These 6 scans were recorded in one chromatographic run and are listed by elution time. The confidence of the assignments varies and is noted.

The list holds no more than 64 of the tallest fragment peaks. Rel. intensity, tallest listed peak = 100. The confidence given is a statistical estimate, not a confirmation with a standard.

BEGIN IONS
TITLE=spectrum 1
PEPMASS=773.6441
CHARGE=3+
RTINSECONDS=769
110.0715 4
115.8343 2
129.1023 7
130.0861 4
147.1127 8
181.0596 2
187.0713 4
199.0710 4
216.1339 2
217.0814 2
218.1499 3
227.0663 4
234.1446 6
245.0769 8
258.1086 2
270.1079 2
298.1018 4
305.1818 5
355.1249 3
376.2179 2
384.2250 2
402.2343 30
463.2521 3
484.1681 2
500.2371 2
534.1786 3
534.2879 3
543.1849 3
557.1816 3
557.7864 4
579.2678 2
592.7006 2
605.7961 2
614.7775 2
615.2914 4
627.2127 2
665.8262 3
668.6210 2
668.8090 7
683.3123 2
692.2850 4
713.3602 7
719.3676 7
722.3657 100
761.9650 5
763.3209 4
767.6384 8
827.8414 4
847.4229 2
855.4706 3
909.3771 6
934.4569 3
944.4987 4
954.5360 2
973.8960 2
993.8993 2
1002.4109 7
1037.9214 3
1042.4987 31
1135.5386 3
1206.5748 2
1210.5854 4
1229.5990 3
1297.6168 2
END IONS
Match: no confident match
Precursor neutral mass: 2317.910 Da

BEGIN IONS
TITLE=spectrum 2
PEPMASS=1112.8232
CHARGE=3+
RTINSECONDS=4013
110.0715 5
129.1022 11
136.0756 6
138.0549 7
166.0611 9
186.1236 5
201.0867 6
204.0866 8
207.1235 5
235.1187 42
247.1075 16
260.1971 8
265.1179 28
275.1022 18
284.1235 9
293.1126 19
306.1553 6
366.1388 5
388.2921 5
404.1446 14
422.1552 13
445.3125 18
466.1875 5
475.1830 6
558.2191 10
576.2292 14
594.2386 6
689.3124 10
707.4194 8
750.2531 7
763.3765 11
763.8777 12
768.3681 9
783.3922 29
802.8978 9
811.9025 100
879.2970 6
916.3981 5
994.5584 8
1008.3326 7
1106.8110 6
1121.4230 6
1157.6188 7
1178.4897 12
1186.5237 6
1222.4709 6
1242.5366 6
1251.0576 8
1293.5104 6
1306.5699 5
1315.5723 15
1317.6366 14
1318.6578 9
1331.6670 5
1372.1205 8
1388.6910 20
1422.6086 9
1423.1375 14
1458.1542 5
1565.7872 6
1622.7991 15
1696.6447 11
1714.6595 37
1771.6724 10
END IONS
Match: EYEATLEEC[+57.0215]C[+57.0215]AKDDPHAC[+57.0215]YSTVFDK[+57.0215]LK (65%); or EYEATLEEC[+57.0215]C[+57.0215]AKDDPHAC[+57.0215]YSTVFD[+57.0215]KLK (5%)
Precursor neutral mass: 3335.448 Da
Assignments under the best match:
110.0715	Imm-H
129.1022	y1-H2O
136.0756	Imm-Y
201.0867	int EA
207.1235	int PH-CO
235.1187	int PH
260.1971	y2
265.1179	a2
275.1022	b2-H2O
293.1126	b2
306.1553	int PHA
404.1446	b3-H2O
422.1552	b3
445.3125	y3
466.1875	int PHAC[+57.0215]
475.1830	b4-H2O
576.2292	b5-H2O
594.2386	b5
689.3124	b6-H2O
763.3765	y12 2+
763.8777	y12 2+ isotope
802.8978	y13-H2O 2+
811.9025	y13 2+
994.5584	y8
1106.8110	prec-H2O 3+
1157.6188	y9
1186.5237	y19 2+
1242.5366	y20-NH3 2+
1251.0576	y20 2+
1306.5699	y21-H2O 2+
1315.5723	y21 2+
1317.6366	y10
1372.1205	y22 2+
1388.6910	y11
1458.1542	y24 2+
1622.7991	y13
1696.6447	b14-H2O
1714.6595	b14

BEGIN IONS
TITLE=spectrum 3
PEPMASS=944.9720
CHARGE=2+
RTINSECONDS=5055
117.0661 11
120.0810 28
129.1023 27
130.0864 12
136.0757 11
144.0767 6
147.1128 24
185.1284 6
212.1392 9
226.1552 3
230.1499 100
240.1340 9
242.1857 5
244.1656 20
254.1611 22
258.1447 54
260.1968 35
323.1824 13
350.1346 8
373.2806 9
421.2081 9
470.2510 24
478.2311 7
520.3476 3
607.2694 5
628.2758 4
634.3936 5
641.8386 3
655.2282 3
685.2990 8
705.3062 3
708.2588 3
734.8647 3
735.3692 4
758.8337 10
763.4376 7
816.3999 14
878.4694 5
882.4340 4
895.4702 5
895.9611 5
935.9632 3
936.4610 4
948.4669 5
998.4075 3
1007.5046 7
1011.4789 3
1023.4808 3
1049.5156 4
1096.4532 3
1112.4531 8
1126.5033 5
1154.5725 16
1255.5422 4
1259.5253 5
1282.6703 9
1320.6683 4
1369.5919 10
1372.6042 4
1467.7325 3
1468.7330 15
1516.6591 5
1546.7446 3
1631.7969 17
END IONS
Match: [+57.0215]-SIYGEKFEDENFILK (50%)
Precursor neutral mass: 1887.929 Da
Assignments:
117.0661	a1
120.0810	Imm-F
129.1023	y1-H2O
130.0864	y1-NH3
136.0757	Imm-Y
147.1128	y1
230.1499	a2
240.1340	b2-H2O
242.1857	y2-H2O
258.1447	b2
260.1968	y2
350.1346	int YGE
373.2806	y3
421.2081	b3
478.2311	b4
520.3476	y4
607.2694	b5
628.2758	b10 2+
634.3936	y5
641.8386	y10 2+
685.2990	b11 2+
734.8647	y12 2+
735.3692	b6
758.8337	b12 2+
763.4376	y6
816.3999	y13 2+
878.4694	y7
882.4340	b7
935.9632	prec-H2O 2+
936.4610	prec-NH3 2+
1007.5046	y8
1011.4789	b8
1126.5033	b9
1154.5725	y9
1255.5422	b10
1282.6703	y10
1369.5919	b11
1468.7330	y12
1516.6591	b12
1631.7969	y13

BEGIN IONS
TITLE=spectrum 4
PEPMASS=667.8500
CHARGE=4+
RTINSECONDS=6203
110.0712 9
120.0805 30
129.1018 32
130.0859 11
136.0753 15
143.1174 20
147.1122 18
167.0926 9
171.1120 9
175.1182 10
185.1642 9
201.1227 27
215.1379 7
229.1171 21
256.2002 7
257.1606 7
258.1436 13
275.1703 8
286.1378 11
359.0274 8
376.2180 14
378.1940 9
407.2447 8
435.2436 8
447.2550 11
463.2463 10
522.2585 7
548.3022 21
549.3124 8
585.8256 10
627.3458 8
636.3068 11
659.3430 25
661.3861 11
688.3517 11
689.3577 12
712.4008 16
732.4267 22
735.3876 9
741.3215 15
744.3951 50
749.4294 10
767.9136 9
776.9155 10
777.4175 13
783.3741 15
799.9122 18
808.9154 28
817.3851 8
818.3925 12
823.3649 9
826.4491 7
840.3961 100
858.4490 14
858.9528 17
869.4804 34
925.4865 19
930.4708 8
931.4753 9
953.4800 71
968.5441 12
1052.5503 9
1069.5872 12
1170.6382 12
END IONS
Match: [+57.0215]-VIHDNFGIVEGLM[+15.9949]TTVHAITATQK (65%); or VIH[+57.0215]DNFGIVEGLM[+15.9949]TTVHAITATQK (10%)
Precursor neutral mass: 2667.371 Da
Assignments under the best match:
110.0712	Imm-H
120.0805	Imm-F
129.1018	a1
130.0859	y1-NH3
143.1174	int GI-CO
147.1122	y1
171.1120	int GI
201.1227	int TV
215.1379	int IT
229.1171	int VE
257.1606	y2-H2O
258.1436	y2-NH3
275.1703	y2
286.1378	int VEG
376.2180	y3
435.2436	y8 2+
447.2550	y4
548.3022	y5
585.8256	y11 2+
627.3458	y12-CH4SO 2+
636.3068	b5
659.3430	y12 2+
661.3861	y6
712.4008	y14-CH4SO 2+
732.4267	y7
735.3876	y14-H2O 2+
744.3951	y14 2+
776.9155	y15-CH4SO 2+
777.4175	y15-CH4SO 2+ isotope
783.3741	b6
799.9122	y15-H2O 2+
808.9154	y15 2+
823.3649	b7-NH3
826.4491	y16-CH4SO 2+
840.3961	b7
858.4490	y16 2+
858.9528	y16 2+ isotope
869.4804	y8
925.4865	a8
953.4800	b8
968.5441	y9
1052.5503	b9
1069.5872	y10
1170.6382	y11

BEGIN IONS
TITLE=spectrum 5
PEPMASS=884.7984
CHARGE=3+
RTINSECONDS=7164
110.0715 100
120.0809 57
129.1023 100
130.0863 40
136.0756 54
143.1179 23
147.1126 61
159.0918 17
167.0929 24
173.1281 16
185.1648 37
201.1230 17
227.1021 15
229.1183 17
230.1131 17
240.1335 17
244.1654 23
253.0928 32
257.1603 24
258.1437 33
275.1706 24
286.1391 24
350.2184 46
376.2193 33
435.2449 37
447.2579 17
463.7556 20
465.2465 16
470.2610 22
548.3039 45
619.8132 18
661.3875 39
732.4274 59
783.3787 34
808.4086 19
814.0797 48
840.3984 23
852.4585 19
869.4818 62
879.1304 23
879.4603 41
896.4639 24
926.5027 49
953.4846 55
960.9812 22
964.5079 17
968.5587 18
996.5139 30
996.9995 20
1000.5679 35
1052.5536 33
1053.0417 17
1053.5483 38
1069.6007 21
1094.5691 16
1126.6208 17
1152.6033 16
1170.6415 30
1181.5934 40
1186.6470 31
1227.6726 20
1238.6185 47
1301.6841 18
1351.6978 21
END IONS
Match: no peptide assigned
Precursor neutral mass: 2651.373 Da

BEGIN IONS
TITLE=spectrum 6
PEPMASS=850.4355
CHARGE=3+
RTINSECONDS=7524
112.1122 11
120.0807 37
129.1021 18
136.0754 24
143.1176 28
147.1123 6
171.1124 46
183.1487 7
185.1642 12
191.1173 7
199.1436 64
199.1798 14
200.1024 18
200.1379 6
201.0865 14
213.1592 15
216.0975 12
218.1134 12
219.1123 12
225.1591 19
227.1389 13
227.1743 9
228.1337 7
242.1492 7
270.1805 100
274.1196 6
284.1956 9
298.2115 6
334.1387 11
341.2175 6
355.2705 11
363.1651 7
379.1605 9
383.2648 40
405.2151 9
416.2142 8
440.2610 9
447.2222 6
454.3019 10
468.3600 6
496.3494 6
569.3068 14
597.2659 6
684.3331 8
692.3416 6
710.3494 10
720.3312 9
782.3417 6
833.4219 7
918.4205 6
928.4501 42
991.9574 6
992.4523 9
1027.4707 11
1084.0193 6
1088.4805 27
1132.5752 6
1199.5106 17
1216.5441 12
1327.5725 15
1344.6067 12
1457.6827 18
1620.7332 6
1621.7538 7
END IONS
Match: GLVLIAFSQYLQQC[+57.0215]PFDEH[+57.0215]VK (75%)
Precursor neutral mass: 2548.285 Da
Assignments:
120.0807	Imm-F
129.1021	y1-H2O
136.0754	Imm-Y
143.1176	a2
147.1123	y1
171.1124	b2
185.1642	int LV-CO
191.1173	int AF-CO
199.1798	int LI-CO
213.1592	int LV
216.0975	int SQ
219.1123	int AF
227.1743	int LI
242.1492	int LQ
270.1805	b3
298.2115	int LIA
355.2705	a4
363.1651	int FSQ
379.1605	int SQY
383.2648	b4
405.2151	int QYL
440.2610	y3
496.3494	b5
569.3068	y4
684.3331	y5
782.3417	int PFDEH[+57.0215]V
918.4205	y14 2+
928.4501	y7
991.9574	y15 2+
992.4523	y15 2+ isotope
1027.4707	y16 2+
1084.0193	y17 2+
1088.4805	y8
1199.5106	y9-NH3
1216.5441	y9
1327.5725	y10-NH3
1344.6067	y10
1457.6827	y11
1620.7332	y12

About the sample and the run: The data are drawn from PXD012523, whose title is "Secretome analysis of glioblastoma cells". The sample is from Homo sapiens. The study asks which proteins glioblastoma cells secrete under hypoxia in a PERK-dependent way. Conditioned serum-free media from LN308 cells were collected after 72 h under hypoxia or normoxia, with or without the PERK inhibitor GSK2606414, and analysed by label-free shotgun proteomics. Recorded for this sample: strain: LN308 glioblastoma cell line; material: conditioned medium (secretome); medium: serum-free DMEM; extract: ethanol-precipitated proteins, tryptic digest. Enzyme used for proteolysis: trypsin. These are HCD spectra acquired on Q Exactive.